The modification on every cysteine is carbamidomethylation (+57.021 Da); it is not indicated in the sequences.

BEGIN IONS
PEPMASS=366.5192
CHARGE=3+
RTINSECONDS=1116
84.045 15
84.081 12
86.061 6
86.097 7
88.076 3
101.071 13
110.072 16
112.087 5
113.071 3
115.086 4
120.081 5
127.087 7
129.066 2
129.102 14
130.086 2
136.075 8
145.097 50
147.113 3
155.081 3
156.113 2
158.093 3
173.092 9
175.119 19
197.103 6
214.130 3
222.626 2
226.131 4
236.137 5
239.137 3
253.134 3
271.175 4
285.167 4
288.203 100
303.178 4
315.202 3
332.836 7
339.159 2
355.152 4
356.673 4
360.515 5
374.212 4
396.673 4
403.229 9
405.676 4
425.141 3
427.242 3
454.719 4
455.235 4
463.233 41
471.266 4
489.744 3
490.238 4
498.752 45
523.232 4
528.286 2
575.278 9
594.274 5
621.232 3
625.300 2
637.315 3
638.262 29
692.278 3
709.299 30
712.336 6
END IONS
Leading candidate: TAGRHGDDLR
Assignment confidence: near certain
Runners-up: n/a
Calculated monoisotopic mass: 1096.5374 Da
Matched intensity: 65%
Bonds covered: 7 of 9
Specificity: one end was not made by the enzyme
Order taken from the database: G3-R4, G6-D7
Peaks accounted for: 86.097: imm(L/I); 101.071: internal AG-CO; 110.072: imm(H); 112.087: imm(R-NH3); 129.066: internal AG; 145.097: a2; 155.081: b2-H2O; 158.093: y1-NH3; 173.092: b2; 175.119: y1; 214.130: internal GR; 253.134: b5-H2O 2+; 271.175: y2-NH3; 285.167: internal AGR; 288.203: y2; 332.836: y9 3+; 339.159: b7-H2O 2+; 356.673: y6 2+; 360.515: precursor-H2O 3+; 396.673: b8-H2O 2+; 403.229: y3; 405.676: b8 2+; 425.141: internal HGDD; 454.719: y8-NH3 2+; 463.233: y8 2+; 489.744: y9-H2O 2+; 490.238: y9-NH3 2+; 498.752: y9 2+; 575.278: y5; 712.336: y6

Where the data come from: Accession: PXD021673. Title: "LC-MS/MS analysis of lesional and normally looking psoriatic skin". The sample comes from Homo sapiens. Experimental condition: material: healthy skin; clinical group: healthy volunteer. The peptides come from proteins digested with trypsin. The measurements used Q Exactive as the mass spectrometer and HCD for fragmentation.